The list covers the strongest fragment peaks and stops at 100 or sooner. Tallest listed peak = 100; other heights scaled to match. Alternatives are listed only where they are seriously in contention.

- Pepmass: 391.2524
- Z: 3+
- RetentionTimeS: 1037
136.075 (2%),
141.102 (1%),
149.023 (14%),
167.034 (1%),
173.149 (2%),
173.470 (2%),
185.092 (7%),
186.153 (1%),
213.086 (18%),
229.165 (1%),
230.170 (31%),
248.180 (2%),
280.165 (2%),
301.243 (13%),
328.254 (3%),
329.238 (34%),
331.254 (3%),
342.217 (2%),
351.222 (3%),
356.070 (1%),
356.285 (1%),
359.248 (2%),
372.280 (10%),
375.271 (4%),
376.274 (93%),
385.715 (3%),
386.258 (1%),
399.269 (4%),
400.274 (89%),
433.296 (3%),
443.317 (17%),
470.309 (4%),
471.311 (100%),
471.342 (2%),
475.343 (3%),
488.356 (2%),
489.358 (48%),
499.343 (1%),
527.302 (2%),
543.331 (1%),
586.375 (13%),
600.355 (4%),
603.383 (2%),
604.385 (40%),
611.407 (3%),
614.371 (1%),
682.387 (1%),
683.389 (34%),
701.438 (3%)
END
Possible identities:
* [+229.1629]-VAAPDLK[+229.1629]: 99%
Modified residues: a TMT 6/10/11-plex tag on the N-terminus and a TMT 6/10/11-plex tag on K7; Theoretical neutral mass: 1170.7378 Da; Explained intensity: 88%; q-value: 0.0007; Taxon: Chaetomium thermophilum
Fragment matches: 376.27 = y1; 489.36 = y2; 604.39 = y3; 701.44 = y4; 351.22 = y4++; 329.24 = b1; 400.27 = b2; 471.31 = b3; 683.39 = b5; 359.25 = y1-NH3; 586.38 = y3-H2O; 342.22 = y4-H2O++; 301.24 = a1; 372.28 = a2; 443.32 = a3; 185.09 = internal PD-CO; 213.09 = internal PD; 230.17 = cleaved tag

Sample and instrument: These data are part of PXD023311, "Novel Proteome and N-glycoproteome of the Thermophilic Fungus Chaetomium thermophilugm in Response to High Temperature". Sample origin: Thermochaetoides thermophila. The study asks how the thermophilic fungus Chaetomium thermophilum adapts to high temperature. Mycelia grown for 3 days at the minimum, optimum and maximum growth temperatures (30, 50 and 55 °C) were compared by TMT-labelled quantitative proteomics and HILIC-enriched N-glycoproteomics. Experimental condition: strain: CGMCC 3.17990; material: mycelium; medium: CCM medium; time: 3 days growth; temperature: 30, 50 and 55 °C mixed in one TMT set; fraction: 6. Proteolysis: trypsin. Fragmentation was carried out by HCD, with Q Exactive Plus as the instrument.